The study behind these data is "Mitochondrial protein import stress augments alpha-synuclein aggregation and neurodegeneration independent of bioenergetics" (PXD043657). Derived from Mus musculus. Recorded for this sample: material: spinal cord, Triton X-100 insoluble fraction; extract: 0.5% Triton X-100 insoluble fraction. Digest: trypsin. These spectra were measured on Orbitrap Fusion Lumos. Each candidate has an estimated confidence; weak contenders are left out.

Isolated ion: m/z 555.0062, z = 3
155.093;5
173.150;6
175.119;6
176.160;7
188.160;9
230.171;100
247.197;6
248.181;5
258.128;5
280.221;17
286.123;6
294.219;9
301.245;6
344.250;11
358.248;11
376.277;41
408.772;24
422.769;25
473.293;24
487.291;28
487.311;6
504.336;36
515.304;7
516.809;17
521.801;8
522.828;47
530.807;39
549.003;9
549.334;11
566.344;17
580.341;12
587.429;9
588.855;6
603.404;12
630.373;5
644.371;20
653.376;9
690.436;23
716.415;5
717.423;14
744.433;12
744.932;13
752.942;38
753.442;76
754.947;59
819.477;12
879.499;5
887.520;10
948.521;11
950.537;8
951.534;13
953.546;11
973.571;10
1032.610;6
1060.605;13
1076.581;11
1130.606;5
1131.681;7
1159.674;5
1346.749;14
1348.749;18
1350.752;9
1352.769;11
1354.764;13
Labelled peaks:
mz,ion
230.171,intact tag
294.219,b1++
358.248,b2++
376.277,y1
422.769,b3++
487.291,b4++
487.311,y2-NH3
504.336,y2
521.801,b5-H2O++
530.807,b5++
549.003,precursor-H2O+++
549.334,precursor-NH3+++
580.341,b6++
587.429,b1
603.404,y3
644.371,b7++
690.436,y4
819.477,y5
948.521,y6
973.571,b4
1032.610,a5
1060.605,b5
1076.581,y7
1131.681,a6
1159.674,b6
Best match: (tmt)-K(tmt)QEESVQK(tmt)
Certainty: confident
Alternative assignments: none close
Explained intensity: 45%
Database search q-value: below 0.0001
Source protein: ATPase family AAA domain-containing protein 3A (Atad3a, Q925I1)
Location: 157-164